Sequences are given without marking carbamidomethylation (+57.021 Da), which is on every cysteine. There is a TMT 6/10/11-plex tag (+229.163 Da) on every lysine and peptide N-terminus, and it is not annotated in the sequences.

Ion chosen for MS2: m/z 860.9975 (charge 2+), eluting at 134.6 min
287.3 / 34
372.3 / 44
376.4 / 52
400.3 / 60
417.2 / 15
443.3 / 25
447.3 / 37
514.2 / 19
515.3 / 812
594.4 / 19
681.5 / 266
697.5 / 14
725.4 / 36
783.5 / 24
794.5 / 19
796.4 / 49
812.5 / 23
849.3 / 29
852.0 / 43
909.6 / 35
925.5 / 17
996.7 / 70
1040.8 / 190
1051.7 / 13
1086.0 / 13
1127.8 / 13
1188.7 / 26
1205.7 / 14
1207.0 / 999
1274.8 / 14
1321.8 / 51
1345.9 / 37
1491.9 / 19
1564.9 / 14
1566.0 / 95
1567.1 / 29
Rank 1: GIDPLSLDSFAK (very high)
Elemental formula: C73[13C]8H131N15[15N]2O23
Precursor mass error: -0.5 ppm
Bond coverage: 10 of 11
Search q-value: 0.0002
Taxon: Paratrimastix pyriformis
Precursor neutral mass: 1719.980 Da
Labelled peaks: y9 (1207.0), b3 (515.3), y4 (681.5), b8 (1040.8), y7 (996.7), b2 (400.3), y1 (376.4), y10 (1321.8), y5 (796.4), a2 (372.3), p-H2O²⁺ (852.0), y2 (447.3), b11 (1345.9), b5 (725.4), y6 (909.6), b1 (287.3), y9-H2O (1188.7), b6 (812.5), b6-H2O (794.5), b10 (1274.8), b9 (1127.8)

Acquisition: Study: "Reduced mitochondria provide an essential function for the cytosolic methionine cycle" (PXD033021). The sample derives from Paratrimastix pyriformis. Sample details: material: cells; tmt channels: differential centrifugation subcellular fractions (LOPIT). The proteins were cleaved with trypsin. MS/MS on Orbitrap Fusion, fragmentation by CID. The fragment scans are low resolution (about ±0.5 m/z).